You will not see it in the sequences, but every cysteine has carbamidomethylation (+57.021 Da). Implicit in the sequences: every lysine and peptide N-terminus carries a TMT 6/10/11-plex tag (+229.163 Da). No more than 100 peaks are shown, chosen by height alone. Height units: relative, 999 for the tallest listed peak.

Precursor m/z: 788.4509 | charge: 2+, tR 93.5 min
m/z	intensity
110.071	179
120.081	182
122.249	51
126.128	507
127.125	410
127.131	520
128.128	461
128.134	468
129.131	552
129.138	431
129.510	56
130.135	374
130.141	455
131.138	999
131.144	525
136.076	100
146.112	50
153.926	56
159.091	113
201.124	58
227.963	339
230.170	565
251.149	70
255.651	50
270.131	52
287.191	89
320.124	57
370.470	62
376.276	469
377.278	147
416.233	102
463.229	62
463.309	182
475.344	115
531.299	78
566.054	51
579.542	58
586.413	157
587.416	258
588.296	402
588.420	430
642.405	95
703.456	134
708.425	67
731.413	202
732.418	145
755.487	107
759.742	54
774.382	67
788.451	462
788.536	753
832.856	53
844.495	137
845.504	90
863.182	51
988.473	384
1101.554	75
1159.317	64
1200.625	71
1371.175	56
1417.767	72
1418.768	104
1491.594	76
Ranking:
1. GWDWVDLVK (confident)
Formula: C70[13C]8H116N14[15N]2O18
Theoretical neutral mass: 1574.8863 Da
Intensity explained: 68%
Cleavages seen: 7 of 8
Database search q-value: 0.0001
Measured neutral mass: 1574.887 Da
Residues whose order the peaks leave open: W2-D3
Peaks accounted for: 126.128 reporter, 127.125 reporter, 127.131 reporter, 128.128 reporter, 128.134 reporter, 129.131 reporter, 129.138 reporter, 130.135 reporter, 130.141 reporter, 131.138 reporter, 131.144 reporter, 159.091 immonium W, 230.170 whole tag, 287.191 b1, 376.276 y1, 377.278 y1 iso1, 475.344 y2, 588.296 b3, 588.420 y3, 703.456 y4, 774.382 b4, 788.451 precursor++, 988.473 b6, 1101.554 b7, 1200.625 b8

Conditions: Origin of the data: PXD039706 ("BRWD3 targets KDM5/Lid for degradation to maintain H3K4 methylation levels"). Origin (species): Drosophila melanogaster. Proteins were cut into peptides with trypsin. Fragment spectra were generated by HCD and measured on Orbitrap Fusion.